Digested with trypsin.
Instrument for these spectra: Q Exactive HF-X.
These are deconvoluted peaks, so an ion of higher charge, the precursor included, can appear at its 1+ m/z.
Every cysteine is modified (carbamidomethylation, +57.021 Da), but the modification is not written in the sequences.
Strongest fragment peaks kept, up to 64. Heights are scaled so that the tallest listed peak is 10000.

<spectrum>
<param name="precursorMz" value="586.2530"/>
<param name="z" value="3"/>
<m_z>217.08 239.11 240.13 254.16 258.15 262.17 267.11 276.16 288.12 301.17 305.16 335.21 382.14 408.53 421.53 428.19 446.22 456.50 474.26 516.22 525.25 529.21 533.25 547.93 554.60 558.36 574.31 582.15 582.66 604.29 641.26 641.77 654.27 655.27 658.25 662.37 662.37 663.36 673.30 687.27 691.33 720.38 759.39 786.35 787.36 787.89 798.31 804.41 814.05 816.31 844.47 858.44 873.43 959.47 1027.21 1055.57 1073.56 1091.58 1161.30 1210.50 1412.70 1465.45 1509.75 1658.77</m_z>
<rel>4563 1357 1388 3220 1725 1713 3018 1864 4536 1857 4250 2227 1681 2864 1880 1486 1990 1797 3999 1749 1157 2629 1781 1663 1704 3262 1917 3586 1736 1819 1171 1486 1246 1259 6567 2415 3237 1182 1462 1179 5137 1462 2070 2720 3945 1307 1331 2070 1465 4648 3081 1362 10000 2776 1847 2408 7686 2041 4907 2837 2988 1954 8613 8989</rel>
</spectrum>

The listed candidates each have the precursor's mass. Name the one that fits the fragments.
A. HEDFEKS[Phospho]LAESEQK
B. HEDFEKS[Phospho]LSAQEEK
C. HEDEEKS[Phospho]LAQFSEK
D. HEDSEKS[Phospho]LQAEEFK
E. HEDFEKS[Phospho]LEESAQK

It is B, HEDFEKS[Phospho]LSAQEEK.

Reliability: 99%
Peak identities: 873.43 y8-H3PO4 | 658.25 b5 | 691.33 y6 | 267.11 b2 | 786.35 b6 | 529.21 b4 | 804.41 y7 | 276.16 y2 | 604.29 y5 | 533.25 y4 | 516.22 y4-NH3 | 258.15 y2-H2O | 382.14 b3 | 428.19 b7-H3PO4++ | 239.11 a2